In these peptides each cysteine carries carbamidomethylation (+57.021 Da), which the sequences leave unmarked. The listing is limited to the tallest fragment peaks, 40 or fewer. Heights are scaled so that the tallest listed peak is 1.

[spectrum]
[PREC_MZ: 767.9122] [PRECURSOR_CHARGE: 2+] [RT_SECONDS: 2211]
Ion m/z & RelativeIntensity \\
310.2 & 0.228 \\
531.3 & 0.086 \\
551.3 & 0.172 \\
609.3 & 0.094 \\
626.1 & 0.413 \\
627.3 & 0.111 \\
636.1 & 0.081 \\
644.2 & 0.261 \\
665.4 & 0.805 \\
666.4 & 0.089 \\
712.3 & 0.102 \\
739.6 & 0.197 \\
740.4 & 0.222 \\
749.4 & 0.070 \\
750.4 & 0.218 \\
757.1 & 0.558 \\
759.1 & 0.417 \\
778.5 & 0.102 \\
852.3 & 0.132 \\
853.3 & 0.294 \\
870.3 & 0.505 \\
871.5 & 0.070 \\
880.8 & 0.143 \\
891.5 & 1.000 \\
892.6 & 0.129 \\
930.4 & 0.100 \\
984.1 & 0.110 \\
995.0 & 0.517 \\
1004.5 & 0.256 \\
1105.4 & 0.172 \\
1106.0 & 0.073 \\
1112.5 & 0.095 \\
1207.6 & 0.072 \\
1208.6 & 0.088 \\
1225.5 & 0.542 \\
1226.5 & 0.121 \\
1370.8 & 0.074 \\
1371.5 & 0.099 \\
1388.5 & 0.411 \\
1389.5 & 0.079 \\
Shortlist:
- DANETIILNQLYK | 0.99
PTMs: none | Elemental formula: C68H111N17O23 | Calculated monoisotopic mass: 1533.8039 Da | Precursor error: +3.9 ppm | Cleavages seen: 9 of 12 | Organism: Acetobacterium wieringae | Observed mass: 1533.810 Da | Stretches of unproven order: D1-E4
Identified fragments: y7 (891.5); y5 (665.4); b7 (757.1); b11 (1225.5); b8 (870.3); prec-H2O^2 (759.1); b6-H2O (626.1); b12 (1388.5); b8-NH3 (853.3); b6 (644.2); y8 (1004.5); y2 (310.2); y4 (551.3); y9 (1105.4); b8-H2O (852.3); y7 13C (892.6); b11 13C (1226.5); b6-H2O 13C (627.3); y6 (778.5); b12-NH3 (1371.5); b10 (1112.5); y5 13C (666.4); b11-NH3 (1208.6); b5 (531.3); b12 13C (1389.5); b12-H2O (1370.8); b11-H2O (1207.6); b8 13C (871.5)

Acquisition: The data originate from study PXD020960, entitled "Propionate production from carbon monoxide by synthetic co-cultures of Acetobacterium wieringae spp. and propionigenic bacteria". Species in the dataset: Acetobacterium wieringae and Anaerotignum neopropionicum DSM 3847. The sample: strain: Acetobacterium wieringae strain JM + Anaerotignum neopropionicum DSM 3847; material: cell pellet; treatment: carbon monoxide with 20 mM acetate; medium: basal medium with 1 mM formate, 0.1 g/L yeast extract, 20 mM acetate, CO/N2/CO2 (50:30:20) headspace; time: day 4; extract: SDS lysate, in-gel trypsin digest; fraction: gel slice 1. The digesting enzyme was trypsin. Instrument: LTQ Orbitrap, CID. Fragment masses are of low resolution, good to about 0.5 m/z.